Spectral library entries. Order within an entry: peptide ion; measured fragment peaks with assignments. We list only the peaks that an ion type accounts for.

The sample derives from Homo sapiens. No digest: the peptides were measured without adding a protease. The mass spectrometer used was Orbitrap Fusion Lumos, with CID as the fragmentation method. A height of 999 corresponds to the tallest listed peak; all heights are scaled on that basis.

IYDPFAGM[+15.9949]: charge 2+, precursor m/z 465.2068
159.08	69	y2-CH4SO
166.05	99	y1
223.07	595	y2
249.16	55	a2
277.15	55	b2
294.11	319	y3
392.18	297	b3
441.18	70	y4
489.24	30	b4
538.23	353	y5
636.30	356	b5
653.26	125	y6
707.34	999	b6
764.36	89	b7
Certainty: 0.99

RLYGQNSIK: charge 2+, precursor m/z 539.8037
401.20	149	b7-H2O²⁺
410.21	218	b7²⁺
433.25	90	b3
618.33	260	b5
732.38	243	b6
801.40	261	b7-H2O
819.41	476	b7
904.50	122	a8
922.49	101	y8
932.49	999	b8
Certainty: 0.99

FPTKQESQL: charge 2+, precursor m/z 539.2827
216.10	49	int SQ
217.13	149	a2
242.15	54	y2-H2O
243.13	100	y2-NH3
245.13	267	b2
327.20	85	int PTK
347.19	129	y3
408.22	114	y7-H2O²⁺
417.22	49	y7²⁺
464.73	401	b8-H2O²⁺
465.22	510	b8-NH3²⁺
465.75	999	y8²⁺
473.73	629	b8²⁺
474.27	110	b4
602.33	100	b5
713.36	95	b6-H2O
731.37	405	b6
800.39	51	b7-H2O
815.42	205	y7-H2O
818.40	251	b7
833.44	647	y7
930.49	124	y8
946.46	143	b8
Certainty: 0.99

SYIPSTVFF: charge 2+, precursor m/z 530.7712
166.09	43	y1
223.11	104	a2
251.10	155	b2
313.15	164	y2
364.19	512	b3
412.22	55	y3
461.24	29	b4
495.26	19	y4-H2O
513.27	54	y4
600.30	35	y5
649.32	76	b6
679.34	11	y6-H2O
697.36	999	y6
730.38	22	b7-H2O
748.39	186	b7
810.44	13	y7
877.45	19	b8-H2O
895.46	197	b8
Certainty: 0.99

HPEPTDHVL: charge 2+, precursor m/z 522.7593
235.12	228	b2
346.15	126	b3-H2O
398.67	364	b7-H2O²⁺
407.68	802	b7²⁺
448.21	368	b8-H2O²⁺
454.23	263	y8²⁺
457.21	999	b8²⁺
659.28	51	b6-H2O
677.29	46	b6
681.36	248	y6
792.39	93	y7-H2O
796.34	197	b7-H2O
814.35	289	b7
907.45	122	y8
Certainty: 0.99

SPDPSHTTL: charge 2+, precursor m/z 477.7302
157.10	143	a2
185.09	150	b2
233.15	110	y2
300.12	624	b3
385.69	173	y7²⁺
403.18	502	b8-H2O²⁺
412.18	717	b8²⁺
434.21	597	y8²⁺
637.33	141	y6-H2O
655.34	999	y6
722.31	255	b7
770.37	565	y7
823.36	158	b8
Certainty: 0.99